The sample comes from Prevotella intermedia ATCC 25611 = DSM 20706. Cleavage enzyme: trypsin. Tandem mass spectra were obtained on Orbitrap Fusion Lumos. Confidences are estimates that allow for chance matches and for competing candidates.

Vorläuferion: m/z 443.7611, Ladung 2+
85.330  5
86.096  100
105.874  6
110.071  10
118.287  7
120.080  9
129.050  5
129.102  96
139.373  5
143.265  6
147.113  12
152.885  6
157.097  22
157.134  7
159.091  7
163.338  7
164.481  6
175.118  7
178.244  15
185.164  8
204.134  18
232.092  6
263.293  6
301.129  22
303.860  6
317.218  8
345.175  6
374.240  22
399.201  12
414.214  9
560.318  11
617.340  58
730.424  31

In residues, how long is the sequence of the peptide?
Its length is 9 residues.

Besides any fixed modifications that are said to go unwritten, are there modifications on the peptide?
None.

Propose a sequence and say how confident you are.
GVIGWGLGK (high, 99%)

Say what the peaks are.
86.096 Imm-L/I
129.102 a2
147.113 y1
157.097 b2
159.091 Imm-W
204.134 y2
301.129 internal GWG
317.218 y3
374.240 y4
414.214 internal IGWG
560.318 y5
617.340 y6
730.424 y7